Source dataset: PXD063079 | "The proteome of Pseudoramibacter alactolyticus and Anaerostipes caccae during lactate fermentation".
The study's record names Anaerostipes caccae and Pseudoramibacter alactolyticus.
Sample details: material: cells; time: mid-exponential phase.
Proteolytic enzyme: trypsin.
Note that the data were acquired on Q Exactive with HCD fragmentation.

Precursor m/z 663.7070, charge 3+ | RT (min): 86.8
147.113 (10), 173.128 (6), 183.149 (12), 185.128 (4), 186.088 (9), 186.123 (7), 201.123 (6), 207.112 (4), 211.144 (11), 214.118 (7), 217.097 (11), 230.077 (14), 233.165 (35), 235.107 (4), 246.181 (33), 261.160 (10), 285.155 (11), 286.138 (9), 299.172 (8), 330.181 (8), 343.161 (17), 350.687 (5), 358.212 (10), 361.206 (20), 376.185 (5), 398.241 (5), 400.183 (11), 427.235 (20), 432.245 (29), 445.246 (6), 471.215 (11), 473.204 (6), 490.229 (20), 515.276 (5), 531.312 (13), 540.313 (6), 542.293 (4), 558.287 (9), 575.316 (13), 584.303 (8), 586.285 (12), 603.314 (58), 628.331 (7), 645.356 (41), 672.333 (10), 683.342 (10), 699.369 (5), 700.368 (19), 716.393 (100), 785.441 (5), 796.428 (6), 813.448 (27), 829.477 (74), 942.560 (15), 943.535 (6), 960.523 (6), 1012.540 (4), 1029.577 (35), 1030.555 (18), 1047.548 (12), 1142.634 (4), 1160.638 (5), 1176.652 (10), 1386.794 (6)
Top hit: FIDNLPIFSLLANVADVK
Confidence: near certain
PTMs: none; Molecular formula: C94H149N21O26; Protein match: O-acetylhomoserine aminocarboxypropyltransferase/cysteine synthase (HMP0721_1186, E6MGQ3); Residues: 356-373; Protein's organism: Pseudoramibacter alactolyticus; Neutral mass: 1988.099 Da; Order taken from the database: F1-I2
Ions assigned: 147.113 y1, 246.181 y2, 361.206 y3, 432.245 y4, 531.312 y5, 645.356 y6, 716.393 y7, 829.477 y8, 942.560 y9, 1176.652 y11, 1386.794 y13, 261.160 b2, 376.185 b3, 490.229 b4, 603.314 b5, 700.368 b6, 813.448 b7, 960.523 b8, 1047.548 b9, 1160.638 b10, 628.331 y6-NH3, 699.369 y7-NH3, 473.204 b4-NH3, 586.285 b5-NH3, 683.342 b6-NH3, 796.428 b7-NH3, 1142.634 b10-H2O, 233.165 a2, 575.316 a5, 173.128 internal SL-CO, 183.149 internal LP-CO, 185.128 internal LA, 186.088 internal AN, 186.123 internal NV-CO, 201.123 internal SL, 207.112 internal FS-CO, 211.144 internal LP, 214.118 internal NV, 217.097 internal FS-H2O, 230.077 internal DN, 235.107 internal FS, 285.155 internal ANV, 286.138 internal VAD, 299.172 internal LAN, 343.161 internal IDN, 358.212 internal PIF, 398.241 internal LANV, 400.183 internal NVAD, 445.246 internal PIFS